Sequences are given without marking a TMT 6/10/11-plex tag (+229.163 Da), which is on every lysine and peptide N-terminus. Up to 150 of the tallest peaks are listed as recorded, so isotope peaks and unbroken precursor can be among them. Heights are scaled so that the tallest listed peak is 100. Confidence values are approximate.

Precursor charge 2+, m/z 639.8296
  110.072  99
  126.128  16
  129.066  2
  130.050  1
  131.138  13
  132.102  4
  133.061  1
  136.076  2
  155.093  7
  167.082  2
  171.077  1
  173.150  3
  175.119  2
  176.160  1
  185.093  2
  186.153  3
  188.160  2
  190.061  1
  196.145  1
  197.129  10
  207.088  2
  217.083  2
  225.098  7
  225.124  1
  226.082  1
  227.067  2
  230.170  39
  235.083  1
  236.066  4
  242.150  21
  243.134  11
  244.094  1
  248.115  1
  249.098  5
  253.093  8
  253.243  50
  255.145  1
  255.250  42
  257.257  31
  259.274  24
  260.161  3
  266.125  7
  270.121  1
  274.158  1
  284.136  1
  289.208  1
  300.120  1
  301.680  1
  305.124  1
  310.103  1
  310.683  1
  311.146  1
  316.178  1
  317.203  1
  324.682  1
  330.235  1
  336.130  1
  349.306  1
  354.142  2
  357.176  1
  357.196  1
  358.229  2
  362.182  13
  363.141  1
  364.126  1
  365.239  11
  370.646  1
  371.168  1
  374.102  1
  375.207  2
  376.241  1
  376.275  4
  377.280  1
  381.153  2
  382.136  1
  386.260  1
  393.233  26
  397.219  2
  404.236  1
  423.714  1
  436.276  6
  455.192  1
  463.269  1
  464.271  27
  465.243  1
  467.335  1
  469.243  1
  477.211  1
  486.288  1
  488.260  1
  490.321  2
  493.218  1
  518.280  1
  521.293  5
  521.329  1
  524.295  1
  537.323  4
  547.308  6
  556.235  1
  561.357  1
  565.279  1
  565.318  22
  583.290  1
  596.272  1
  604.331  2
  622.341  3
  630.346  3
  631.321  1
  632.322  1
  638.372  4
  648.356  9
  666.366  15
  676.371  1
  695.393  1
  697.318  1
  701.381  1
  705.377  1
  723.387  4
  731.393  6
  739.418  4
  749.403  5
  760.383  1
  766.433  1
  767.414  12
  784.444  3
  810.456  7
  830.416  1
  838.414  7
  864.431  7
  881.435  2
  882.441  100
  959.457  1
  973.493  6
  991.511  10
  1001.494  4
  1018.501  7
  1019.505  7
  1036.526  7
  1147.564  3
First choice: YATTTDHQL
Estimated probability: 99%
Lower-ranked matches: none
PTMs: only the fixed ones | Calculated monoisotopic mass: 1277.6455 Da | Matched intensity: 61% | Bond coverage: 8 of 8 | Taxon: Pisum sativum | Neutral mass: 1277.645 Da
Peak annotations: b6 882.441, H immonium 110.072, cleaved tag 230.170, b2 464.271, b1 393.233, b3 565.318, y2-H2O 242.150, reporter 126.128, b4 666.366, reporter 131.138, b5 767.414, a1 365.239, y2-NH3 243.134, a7 991.511, b4-H2O 648.356, int. DH 253.093, b7 1019.505, b6-H2O 864.431, int. HQ 266.125, int. DH-CO 225.098, a2 436.276, b3-H2O 547.308, b5-H2O 749.403, a4 638.372, y1 132.102, b7-H2O 1001.494, a3 537.323, a5 739.418, b8 1147.564, y2 260.161, y3 397.219, Y immonium 136.076, int. TD 217.083, int. TDH 354.142, int. DHQ 381.153, y4-NH3^2 248.115, b8-H2O^2 565.279, y5-NH3 596.272, int. TDH-H2O 336.130, prec-NH3^2 631.321, y6-NH3 697.318, int. TTDH 455.192

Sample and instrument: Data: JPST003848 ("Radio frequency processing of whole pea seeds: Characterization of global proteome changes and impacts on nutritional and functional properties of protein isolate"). The biological source of the sample is Lathyrus oleraceus subsp. oleraceus. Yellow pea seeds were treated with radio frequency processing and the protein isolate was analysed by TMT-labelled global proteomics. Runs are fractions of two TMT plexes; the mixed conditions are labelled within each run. Experimental condition: material: seed protein isolate. Protease: trypsin. Acquisition instrument: Q Exactive.